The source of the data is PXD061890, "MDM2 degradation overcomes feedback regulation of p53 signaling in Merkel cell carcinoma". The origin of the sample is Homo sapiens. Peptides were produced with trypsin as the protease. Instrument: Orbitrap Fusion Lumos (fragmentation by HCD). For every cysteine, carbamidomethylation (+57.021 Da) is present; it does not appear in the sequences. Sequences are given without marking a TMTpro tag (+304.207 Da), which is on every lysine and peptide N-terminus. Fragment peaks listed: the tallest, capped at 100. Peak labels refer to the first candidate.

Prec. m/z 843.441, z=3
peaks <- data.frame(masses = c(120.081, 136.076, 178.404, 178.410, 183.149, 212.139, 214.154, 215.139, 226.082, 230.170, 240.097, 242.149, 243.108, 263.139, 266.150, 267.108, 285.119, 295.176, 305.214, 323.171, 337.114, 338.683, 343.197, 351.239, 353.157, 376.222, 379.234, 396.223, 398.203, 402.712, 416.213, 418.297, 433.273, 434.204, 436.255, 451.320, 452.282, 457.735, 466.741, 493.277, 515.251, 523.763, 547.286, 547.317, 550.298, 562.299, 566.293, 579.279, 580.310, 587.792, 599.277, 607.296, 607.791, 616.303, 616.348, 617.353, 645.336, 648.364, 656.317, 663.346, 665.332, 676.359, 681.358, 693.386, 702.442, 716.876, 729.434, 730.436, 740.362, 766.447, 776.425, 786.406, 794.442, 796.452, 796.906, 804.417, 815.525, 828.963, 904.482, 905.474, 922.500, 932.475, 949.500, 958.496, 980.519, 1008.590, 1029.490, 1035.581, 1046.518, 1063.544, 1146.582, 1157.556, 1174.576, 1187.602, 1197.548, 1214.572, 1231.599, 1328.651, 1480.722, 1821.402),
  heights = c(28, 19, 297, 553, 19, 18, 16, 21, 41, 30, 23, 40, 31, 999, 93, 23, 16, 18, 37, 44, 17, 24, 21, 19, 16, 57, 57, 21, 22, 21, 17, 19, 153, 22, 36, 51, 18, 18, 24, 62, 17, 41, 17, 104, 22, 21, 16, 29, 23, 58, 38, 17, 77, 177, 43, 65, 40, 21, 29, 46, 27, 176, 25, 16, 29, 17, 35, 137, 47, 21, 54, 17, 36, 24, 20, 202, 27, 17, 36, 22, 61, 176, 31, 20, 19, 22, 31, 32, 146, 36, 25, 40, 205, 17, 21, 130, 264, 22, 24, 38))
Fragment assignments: imm F 120.081, IQ-CO internal 214.154, TI internal 215.139, IQ internal 242.149, QN internal 243.108, y2 263.139, PPA internal 266.150, tag ion 305.214, GPPA internal 323.171, TIQ internal 343.197, y3 376.222, PPAL internal 379.234, PALN internal 396.223, LNST internal 416.213, b1 433.273, PPALN internal 493.277, b2 547.317, PPALNS internal 580.310, a3 648.364, b3 676.359, a4 776.425, b4-H2O 786.406, b4 804.417, a5 904.482, b5 932.475, b6-NH3 1029.490, b6 1046.518, a7 1146.582, b7-NH3 1157.556, b7 1174.576, b8-NH3 1214.572, b8 1231.599, b9 1328.651
Proposed peptide: QNEQQNQGPPALNSTIQLPF
How sure: 0.99
Modified residues: only the fixed ones
Intensity explained: 53%
Bonds covered: 11 of 19
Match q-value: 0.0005
Protein match: Transcription factor Dp-2 (TFDP2, Q14188)
Organism: Homo sapiens
Order taken from the database: P10-Q17, P19-F20